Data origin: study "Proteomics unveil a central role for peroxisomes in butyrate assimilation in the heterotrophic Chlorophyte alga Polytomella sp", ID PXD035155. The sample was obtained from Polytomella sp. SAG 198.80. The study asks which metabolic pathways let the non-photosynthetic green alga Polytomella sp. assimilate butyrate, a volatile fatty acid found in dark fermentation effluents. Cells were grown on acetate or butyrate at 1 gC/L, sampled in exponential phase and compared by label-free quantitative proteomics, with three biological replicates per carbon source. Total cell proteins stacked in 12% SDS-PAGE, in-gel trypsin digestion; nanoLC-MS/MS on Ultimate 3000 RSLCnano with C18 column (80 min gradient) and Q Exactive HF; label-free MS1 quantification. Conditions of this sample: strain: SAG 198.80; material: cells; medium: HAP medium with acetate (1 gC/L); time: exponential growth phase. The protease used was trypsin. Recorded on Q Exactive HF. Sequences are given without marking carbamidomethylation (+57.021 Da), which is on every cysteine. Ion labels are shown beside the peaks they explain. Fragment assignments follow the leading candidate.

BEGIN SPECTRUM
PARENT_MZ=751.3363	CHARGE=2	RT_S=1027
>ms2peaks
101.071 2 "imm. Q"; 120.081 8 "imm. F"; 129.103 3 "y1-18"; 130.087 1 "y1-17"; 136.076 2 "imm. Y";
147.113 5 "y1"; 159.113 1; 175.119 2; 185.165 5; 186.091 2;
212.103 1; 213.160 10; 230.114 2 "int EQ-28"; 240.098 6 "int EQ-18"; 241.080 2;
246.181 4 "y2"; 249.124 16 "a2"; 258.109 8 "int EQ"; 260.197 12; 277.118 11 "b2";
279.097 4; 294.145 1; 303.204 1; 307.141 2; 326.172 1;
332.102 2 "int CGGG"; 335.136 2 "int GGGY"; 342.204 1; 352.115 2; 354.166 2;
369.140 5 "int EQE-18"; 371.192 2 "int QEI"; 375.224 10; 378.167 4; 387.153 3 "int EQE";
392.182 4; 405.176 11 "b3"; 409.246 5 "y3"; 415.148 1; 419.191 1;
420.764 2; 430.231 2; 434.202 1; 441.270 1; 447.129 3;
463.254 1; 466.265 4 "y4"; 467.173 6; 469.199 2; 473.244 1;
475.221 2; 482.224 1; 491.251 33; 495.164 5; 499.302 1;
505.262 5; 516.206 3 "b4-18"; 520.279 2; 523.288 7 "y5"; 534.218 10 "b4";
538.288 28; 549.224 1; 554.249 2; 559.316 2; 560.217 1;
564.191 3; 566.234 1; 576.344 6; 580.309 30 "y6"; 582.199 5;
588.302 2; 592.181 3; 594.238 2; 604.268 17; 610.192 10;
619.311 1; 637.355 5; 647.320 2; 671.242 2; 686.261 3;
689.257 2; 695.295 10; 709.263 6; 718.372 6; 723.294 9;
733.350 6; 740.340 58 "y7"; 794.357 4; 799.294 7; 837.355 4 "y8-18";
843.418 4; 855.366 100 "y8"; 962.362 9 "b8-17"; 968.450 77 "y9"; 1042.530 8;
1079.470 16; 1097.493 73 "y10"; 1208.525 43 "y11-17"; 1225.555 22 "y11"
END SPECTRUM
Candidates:
1. FEQEIDCGGGYVK [99%]
Mods: only the fixed ones | Matched intensity: 63% | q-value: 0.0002 | Protein: Calreticulin (PPAR00522_LOCUS11289, A0A7S0YGD2) | Neutral mass: 1500.658 Da